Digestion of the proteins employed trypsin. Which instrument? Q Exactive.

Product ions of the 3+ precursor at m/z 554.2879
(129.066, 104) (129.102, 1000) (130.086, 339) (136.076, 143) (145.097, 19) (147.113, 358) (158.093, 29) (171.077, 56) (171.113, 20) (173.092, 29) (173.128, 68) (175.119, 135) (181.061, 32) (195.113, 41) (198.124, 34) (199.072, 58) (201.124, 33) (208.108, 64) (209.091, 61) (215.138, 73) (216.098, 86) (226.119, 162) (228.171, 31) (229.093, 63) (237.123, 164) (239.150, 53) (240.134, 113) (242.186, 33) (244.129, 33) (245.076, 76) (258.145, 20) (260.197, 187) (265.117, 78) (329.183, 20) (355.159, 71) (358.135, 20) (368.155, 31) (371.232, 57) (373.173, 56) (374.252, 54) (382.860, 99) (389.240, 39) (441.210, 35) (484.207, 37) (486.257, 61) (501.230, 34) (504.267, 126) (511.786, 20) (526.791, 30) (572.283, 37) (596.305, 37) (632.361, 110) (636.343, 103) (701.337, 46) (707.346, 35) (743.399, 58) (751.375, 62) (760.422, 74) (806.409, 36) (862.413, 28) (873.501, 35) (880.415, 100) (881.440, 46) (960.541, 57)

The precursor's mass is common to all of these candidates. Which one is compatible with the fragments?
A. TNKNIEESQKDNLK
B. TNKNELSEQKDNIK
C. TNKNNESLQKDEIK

Answer C: TNKNNESLQKDEIK. Series b and y, matched ions: 4 for A, 4 for B and 11 for C.

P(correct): 0.99
Fragment assignments: {"129.102": "y1-H2O+", "130.086": "y1-NH3+", "147.113": "y1+", "199.072": "b2-NH3+", "216.098": "b2+", "242.186": "y2-H2O+", "260.197": "y2+", "329.183": "int SLQ", "355.159": "int KDE-H2O", "358.135": "int NNE", "371.232": "y3-H2O+", "373.173": "int KDE", "389.240": "y3+", "441.210": "b4-NH3+", "486.257": "y4-H2O+", "501.230": "int QKDE", "504.267": "y4+", "572.283": "b5+", "632.361": "y5+", "701.337": "b12++", "743.399": "y6-NH3+", "760.422": "y6+", "873.501": "y7+", "960.541": "y8+"}